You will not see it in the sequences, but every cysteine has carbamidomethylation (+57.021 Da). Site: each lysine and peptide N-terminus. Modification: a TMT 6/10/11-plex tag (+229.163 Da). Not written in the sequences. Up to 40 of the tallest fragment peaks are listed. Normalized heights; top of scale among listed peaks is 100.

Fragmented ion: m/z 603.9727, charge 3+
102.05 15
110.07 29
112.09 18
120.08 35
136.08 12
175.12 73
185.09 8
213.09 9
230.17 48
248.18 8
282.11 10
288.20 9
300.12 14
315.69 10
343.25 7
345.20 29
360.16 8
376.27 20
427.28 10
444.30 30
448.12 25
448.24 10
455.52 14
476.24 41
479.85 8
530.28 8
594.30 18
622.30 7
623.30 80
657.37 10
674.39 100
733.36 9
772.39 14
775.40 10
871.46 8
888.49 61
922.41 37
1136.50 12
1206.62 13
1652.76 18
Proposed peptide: DMFPSDVDTEIRR (very strong)
Formula: C74[13C]4H125N20[15N]O26S
Matched intensity: 76%
Backbone bonds with an ion: 7 of 12
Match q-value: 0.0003
Protein's organism: Nematostella vectensis
Neutral mass: 1808.896 Da
Annotated peaks:
mz,ion
102.05,imm E
112.09,imm R-NH3
120.08,imm F
175.12,y1
185.09,internal PS
230.17,cleaved tag
282.11,internal PSD-H2O
300.12,internal PSD
345.20,b1
427.28,y3-NH3
444.30,y3
448.24,a2
476.24,b2
594.30,y10++
623.30,b3
657.37,y5-NH3
674.39,y5
733.36,y12++
772.39,y6-NH3
871.46,y7-NH3
888.49,y7
922.41,b6
1136.50,b8

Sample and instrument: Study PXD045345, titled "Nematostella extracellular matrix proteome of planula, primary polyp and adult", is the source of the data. Sample from Nematostella vectensis. Recorded for this sample: material: decellularized mesoglea (extracellular matrix). Peptides were produced with trypsin as the protease. Run on Q Exactive.